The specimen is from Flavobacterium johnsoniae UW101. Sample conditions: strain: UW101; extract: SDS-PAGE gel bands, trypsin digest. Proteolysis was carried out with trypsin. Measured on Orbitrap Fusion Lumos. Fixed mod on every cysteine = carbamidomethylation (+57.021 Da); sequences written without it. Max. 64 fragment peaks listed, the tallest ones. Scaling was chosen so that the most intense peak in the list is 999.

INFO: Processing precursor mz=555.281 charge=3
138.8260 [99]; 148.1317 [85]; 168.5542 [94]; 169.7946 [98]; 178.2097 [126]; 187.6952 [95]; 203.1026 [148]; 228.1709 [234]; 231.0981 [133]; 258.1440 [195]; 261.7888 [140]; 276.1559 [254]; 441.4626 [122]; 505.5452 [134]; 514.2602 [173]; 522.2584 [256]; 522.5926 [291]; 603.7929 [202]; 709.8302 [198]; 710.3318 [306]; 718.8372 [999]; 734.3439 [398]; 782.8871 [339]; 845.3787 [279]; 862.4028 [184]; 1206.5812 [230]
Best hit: VKTETDKQGYTHEK
Probability correct: 99%
Alternatives: -
Chemical formula: C71H114N20O26 | Matched intensity: 83% | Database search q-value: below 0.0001 | Protein match: Peptidase family M4, thermolysin (Fjoh_0886, A5FLJ5) | Observed mass: 1662.821 Da
Ion assignments: y12(2+) 718.8372; y6 734.3439; y13(2+) 782.8871; y12-NH3(2+) 710.3318; y13(3+) iso1 522.5926; y7-NH3 845.3787; y13(3+) 522.2584; y2 276.1559; b2 228.1709; y10 1206.5812; y10(2+) 603.7929; y12-H2O(2+) 709.8302; y2-H2O 258.1440; y7 862.4028; y4 514.2602; int(TE-CO) 203.1026; int(TE) 231.0981